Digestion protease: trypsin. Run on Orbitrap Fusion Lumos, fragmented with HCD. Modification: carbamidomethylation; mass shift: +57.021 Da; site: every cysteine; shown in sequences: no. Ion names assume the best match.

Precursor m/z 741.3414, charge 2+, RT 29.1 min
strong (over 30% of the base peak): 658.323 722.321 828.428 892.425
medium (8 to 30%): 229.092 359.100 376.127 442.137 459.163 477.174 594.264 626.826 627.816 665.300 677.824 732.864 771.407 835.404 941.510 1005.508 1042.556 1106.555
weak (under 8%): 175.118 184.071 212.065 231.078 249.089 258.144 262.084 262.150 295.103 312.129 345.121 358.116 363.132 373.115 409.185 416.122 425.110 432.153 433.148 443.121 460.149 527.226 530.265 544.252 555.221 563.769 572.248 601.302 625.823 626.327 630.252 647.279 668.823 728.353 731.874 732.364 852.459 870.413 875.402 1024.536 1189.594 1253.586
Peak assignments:
mz,ion
175.12,y1
212.07,b2-NH3
229.09,b2
231.08,internal-M(+15.99)T-H2O
249.09,internal-M(+15.99)T
262.08,internal-NM(+15.99)
262.15,y2
312.13,b3-CH4SO
345.12,internal-NM(+15.99)T-H2O
358.12,b3-H2O
359.10,b3-NH3
363.13,internal-NM(+15.99)T
376.13,b3
409.19,y3
459.16,b4-H2O
460.15,b4-NH3
477.17,b4
530.27,y5-CH4SO
572.25,b5-H2O
594.26,y5
601.30,y6-CH4SO
630.25,b6-NH3
647.28,b6
658.32,y7-CH4SO
665.30,y6
722.32,y7
771.41,y8-CH4SO
828.43,y9-CH4SO
835.40,y8
870.41,b9-H2O
875.40,y9-NH3
892.43,y9
941.51,y10-CH4SO
1005.51,y10
1042.56,y11-CH4SO
1106.56,y11
1189.59,y12-CH4SO
1253.59,y12
ID: NNM(+15.99)TIGIGAGQM(+15.99)SR
Confidence: very high, 99%
Modified residues: oxidation on M3 and oxidation on M12
Chemical formula: C57H100N20O22S2
Calculated monoisotopic mass: 1480.6762 Da
Error: -5.4 ppm
Neutral mass: 1480.668 Da
Order taken from the database: G10-Q11